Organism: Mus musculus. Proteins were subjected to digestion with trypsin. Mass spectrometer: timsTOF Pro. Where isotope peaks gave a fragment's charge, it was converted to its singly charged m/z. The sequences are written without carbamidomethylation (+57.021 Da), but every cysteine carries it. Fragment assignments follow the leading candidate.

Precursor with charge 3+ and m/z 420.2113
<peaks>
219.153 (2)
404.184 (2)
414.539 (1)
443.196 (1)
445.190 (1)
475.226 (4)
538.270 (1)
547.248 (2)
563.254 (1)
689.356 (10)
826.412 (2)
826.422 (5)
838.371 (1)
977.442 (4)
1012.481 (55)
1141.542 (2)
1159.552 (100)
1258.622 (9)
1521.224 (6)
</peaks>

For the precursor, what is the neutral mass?
The calculation (m/z − 1.00728) × 3 returns 1257.612 Da.

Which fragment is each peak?
1159.552 y9, 1012.481 y8, 689.356 y5, 1258.622 parent, 475.226 y4, 1141.542 y9-H2O, 219.153 a2, 826.412 y6, 404.184 y3, 414.539 parent-NH3^3

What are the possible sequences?
VFGEHK[hydroxyisobutyryl]ANDR
Probability: 0.90

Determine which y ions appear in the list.
y3, y4, y5, y6, y8 and y9.

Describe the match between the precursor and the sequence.
With a calculated m/z of 420.2107, the error comes to +1.5 ppm.

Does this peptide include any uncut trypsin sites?
No missed cleavages.